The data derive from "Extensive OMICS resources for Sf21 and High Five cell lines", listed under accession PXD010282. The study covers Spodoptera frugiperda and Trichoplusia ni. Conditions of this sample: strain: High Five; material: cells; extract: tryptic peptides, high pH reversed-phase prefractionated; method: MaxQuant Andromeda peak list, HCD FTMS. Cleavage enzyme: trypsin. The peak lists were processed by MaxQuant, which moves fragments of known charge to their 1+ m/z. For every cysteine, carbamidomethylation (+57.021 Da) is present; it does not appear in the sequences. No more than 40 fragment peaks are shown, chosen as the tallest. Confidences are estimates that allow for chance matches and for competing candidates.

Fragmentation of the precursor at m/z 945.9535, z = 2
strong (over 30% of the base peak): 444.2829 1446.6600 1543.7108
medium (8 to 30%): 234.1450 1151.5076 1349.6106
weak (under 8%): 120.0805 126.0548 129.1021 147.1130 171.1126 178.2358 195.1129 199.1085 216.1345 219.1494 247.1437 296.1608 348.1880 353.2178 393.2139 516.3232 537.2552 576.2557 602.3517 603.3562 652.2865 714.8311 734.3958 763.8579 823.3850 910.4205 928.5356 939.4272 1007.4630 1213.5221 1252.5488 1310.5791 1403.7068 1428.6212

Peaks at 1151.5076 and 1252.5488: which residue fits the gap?
That is a gap of 101.0412, so it matches threonine (T) (residue mass 101.0477).

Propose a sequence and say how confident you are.
FVTPPPTPDSTVDSSESK (99%)

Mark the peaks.
y14 = 1446.6600 | y15 = 1543.7108 | y13 = 1349.6106 | y11 = 1151.5076 | y2 = 234.1450 | a2 = 219.1494 | b2 = 247.1437 | y9 = 939.4272 | y5 = 537.2552 | int(TP) = 199.1085 | int(TP-CO) = 171.1126 | y14-H2O 2+ = 714.8311 | y6 = 652.2865 | int(TPP) = 296.1608 | int(PP) = 195.1129 | b3 = 348.1880 | int(TPPP) = 393.2139 | y12 = 1252.5488 | imm F = 120.0805 | y1 = 147.1130 | y15-NH3 2+ = 763.8579 | y11 2+ = 576.2557 | y1-H2O = 129.1021 | y2-H2O = 216.1345

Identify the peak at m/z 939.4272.
You are looking at y9 at m/z 939.4272, which corresponds to the last 9 residues (STVDSSESK), charge 1+.